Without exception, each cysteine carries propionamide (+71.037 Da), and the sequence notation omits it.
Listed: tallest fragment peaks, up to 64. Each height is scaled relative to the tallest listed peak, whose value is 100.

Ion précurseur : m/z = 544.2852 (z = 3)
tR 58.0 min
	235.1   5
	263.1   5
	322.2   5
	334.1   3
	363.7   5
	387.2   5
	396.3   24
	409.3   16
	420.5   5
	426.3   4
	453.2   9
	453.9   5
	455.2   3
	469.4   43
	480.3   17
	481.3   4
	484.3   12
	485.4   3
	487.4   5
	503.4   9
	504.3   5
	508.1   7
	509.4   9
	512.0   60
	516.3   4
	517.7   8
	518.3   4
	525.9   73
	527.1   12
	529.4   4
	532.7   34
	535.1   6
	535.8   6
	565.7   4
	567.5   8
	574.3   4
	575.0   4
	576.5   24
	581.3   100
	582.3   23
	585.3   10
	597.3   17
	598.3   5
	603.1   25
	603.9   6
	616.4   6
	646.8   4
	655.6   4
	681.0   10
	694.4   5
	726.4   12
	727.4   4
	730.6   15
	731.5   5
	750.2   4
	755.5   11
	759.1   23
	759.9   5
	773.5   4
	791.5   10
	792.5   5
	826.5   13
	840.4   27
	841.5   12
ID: PSGEIIENPITASFR (confidence 0.99)
Backbone bonds with an ion: 9 of 14
Observed mass: 1629.834 Da
Fragment matches: 322.2 y(2), 363.7 b(7)^2+, 396.3 y(7)^2+, 409.3 y(3), 453.2 y(8)^2+, 469.4 b(9)^2+, 480.3 y(4), 481.3 y(4) 13C, 484.3 b(5), 485.4 b(5) 13C, 525.9 b(10)^2+, 567.5 b(11)-H2O^2+, 574.3 y(10)^2+, 576.5 b(11)^2+, 581.3 y(5), 582.3 y(5) 13C, 597.3 b(6), 598.3 b(6) 13C, 603.1 b(12)-H2O^2+, 694.4 y(6), 726.4 b(7), 727.4 b(7) 13C, 791.5 y(7), 792.5 y(7) 13C, 840.4 b(8), 841.5 b(8) 13C

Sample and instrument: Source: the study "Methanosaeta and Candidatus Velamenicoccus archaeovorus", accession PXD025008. Experimental condition: run type: fraction series; organism: Methanosaeta and Candidatus Velamenicoccus archaeovorus (enrichment culture); material: cells; medium: methanogenic medium with limonene as carbon source; fraction: gel slice 02. Cleavage enzyme: trypsin. These are CID spectra acquired on LTQ Orbitrap Velos. Low-resolution MS/MS; allow 0.5 m/z on fragment masses.